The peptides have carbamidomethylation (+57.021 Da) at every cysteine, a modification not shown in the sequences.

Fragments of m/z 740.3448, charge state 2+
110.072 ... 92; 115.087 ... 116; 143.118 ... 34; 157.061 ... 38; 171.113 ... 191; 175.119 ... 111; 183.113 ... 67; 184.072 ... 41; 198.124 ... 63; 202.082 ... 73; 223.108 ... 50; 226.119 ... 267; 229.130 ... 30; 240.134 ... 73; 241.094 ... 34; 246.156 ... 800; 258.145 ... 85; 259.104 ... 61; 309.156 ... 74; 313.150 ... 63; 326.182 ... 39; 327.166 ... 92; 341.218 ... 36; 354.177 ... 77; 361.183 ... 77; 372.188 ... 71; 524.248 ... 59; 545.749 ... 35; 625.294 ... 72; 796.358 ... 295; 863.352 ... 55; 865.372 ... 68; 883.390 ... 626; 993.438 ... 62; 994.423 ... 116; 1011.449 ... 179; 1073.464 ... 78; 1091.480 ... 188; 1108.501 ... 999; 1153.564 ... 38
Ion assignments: 175.12 (y1 +R), 246.16 (y2 +A), 361.18 (y3 +D), 524.25 (y4 +Y), 625.29 (y5 +T), 796.36 (y7 +GN), 883.39 (y8 +S), 1011.45 (y9 +Q), 1108.50 (y10 +P), 171.11 (b2 +LG), 258.15 (b3 +S), 372.19 (b4 +N), 229.13 (y2-17), 865.37 (y8-18), 993.44 (y9-18), 994.42 (y9-17), 1091.48 (y10-17), 545.75 (y10-18^2), 240.13 (b3-18), 354.18 (b4-18), 143.12 (a2), 184.07 (SN-18 internal), 198.12 (PQ-28 internal), 202.08 (SN internal), 226.12 (PQ internal), 241.09 (GSN-18 internal), 259.10 (GSN internal), 313.15 (PQS internal)
Possible identities:
1. LGSNPQSGNTYDAR	very high
Formula: C60H94N20O24
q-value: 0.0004
Residues the ladder does not order: L1-G2, G8-N9

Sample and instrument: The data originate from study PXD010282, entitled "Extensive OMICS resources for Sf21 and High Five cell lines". Organisms in this study: Spodoptera frugiperda and Trichoplusia ni. The sample: strain: Sf21; material: cells; extract: tryptic peptides, high pH reversed-phase prefractionated; method: MaxQuant Andromeda peak list, HCD FTMS. Proteins were subjected to digestion with trypsin. Note that fragments of known charge are reported as if singly charged.